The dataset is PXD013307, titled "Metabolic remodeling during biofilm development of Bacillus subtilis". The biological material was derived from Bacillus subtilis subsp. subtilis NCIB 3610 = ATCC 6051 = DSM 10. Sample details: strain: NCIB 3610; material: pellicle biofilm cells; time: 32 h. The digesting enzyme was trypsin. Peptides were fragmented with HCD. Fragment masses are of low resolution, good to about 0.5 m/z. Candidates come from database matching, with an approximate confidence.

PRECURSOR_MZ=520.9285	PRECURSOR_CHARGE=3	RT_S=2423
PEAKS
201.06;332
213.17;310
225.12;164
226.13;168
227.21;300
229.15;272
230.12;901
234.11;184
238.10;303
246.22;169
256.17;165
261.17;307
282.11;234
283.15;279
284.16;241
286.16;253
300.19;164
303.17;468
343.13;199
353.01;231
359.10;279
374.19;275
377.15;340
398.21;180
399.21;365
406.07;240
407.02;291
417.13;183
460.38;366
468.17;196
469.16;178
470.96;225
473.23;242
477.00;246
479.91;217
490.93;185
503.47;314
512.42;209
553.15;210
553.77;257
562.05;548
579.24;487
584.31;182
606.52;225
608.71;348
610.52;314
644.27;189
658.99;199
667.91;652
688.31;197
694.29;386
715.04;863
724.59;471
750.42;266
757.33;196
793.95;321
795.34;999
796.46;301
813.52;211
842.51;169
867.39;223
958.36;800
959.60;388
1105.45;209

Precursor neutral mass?
Multiplying (m/z − 1.00728) by 3 gives a neutral mass of 1559.764 Da.

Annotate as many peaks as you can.
303.17,y2 +KR
579.24,y4 +FE
694.29,y5 +D
795.34,y6 +T
398.21,y6^2
958.36,y7 +Y
479.91,y7^2
1105.45,y8 +F
553.77,y8^2
610.52,y9^2 +N
667.91,y10^2 +D
724.59,y11^2 +I
227.21,b2 +II
867.39,b7
286.16,y2-NH3
796.46,y6 isotope

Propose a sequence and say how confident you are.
{"IIDNFYTDFEKR": 0.99}

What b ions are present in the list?
b2 and b7.

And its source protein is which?
DNA topoisomerase 1 (topA, P39814), residues 546 to 557.

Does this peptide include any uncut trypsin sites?
The count is 1, after K11.